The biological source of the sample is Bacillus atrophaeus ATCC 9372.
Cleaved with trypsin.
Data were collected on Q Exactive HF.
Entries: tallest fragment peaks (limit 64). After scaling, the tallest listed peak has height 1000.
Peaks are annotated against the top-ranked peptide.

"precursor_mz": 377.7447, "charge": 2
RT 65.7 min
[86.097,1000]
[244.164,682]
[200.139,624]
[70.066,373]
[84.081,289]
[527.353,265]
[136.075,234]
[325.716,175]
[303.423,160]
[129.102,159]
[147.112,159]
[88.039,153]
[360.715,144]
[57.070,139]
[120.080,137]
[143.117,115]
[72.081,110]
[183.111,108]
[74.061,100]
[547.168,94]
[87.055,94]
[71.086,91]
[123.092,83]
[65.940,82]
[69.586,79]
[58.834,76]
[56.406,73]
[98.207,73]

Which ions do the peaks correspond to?
imm(P) at 70.07, imm(K-NH3) at 84.08, imm(L/I) at 86.10, a1 at 87.06, y1-H2O at 129.10, y1 at 147.11, a2 at 200.14, y2 at 244.16, y5 at 527.35

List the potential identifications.
NLGLLPK, 90%

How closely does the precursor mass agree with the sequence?
Compared with the calculated m/z (377.7447), the error amounts to 0.0 ppm.

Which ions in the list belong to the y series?
y1, y2 and y5.

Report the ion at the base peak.
The ion observed at m/z 86.097 is imm(L/I). It represents the immonium ion of leucine or isoleucine.